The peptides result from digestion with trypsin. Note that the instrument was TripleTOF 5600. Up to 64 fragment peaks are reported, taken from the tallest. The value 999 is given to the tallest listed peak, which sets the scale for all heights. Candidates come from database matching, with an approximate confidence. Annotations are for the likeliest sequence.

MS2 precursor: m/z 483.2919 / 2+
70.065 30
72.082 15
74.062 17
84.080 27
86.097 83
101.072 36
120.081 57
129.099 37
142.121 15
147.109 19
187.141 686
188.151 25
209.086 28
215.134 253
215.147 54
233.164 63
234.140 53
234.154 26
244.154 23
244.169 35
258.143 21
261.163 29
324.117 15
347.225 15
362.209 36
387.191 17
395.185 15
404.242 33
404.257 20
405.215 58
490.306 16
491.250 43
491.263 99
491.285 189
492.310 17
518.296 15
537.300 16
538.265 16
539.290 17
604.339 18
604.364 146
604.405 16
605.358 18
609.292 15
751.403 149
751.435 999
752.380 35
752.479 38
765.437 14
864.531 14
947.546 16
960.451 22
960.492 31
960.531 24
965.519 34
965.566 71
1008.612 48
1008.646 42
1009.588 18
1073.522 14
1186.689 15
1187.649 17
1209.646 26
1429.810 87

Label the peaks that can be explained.
a_1+	74.06
Imm-K-NH3	84.08
Imm-L/I	86.10
Imm-F	120.08
y_1-H2O+	129.10
y_1+	147.11
a_2+	187.14
b_2+	215.13
internal IF-CO	233.16
y_2+	234.14
internal ISG	258.14
internal IF	261.16
y_3+	347.23
b_3+	362.21
y_4+	404.26
internal FISG	405.22
y_5+	491.29
y_6+	604.36
y_6+ 13C	605.36
y_7+	751.44
y_8+	864.53
parent+	965.57

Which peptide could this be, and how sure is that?
TIFISGLSK - confident

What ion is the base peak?
The peak at m/z 751.435 is y_7+: the last 7 residues (FISGLSK), charge 1+.

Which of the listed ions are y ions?
y1, y2, y3, y4, y5, y6, y7 and y8.

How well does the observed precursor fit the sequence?
The error is +10.3 ppm relative to the theoretical m/z of 483.2869.

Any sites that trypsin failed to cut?
Missed sites: 0.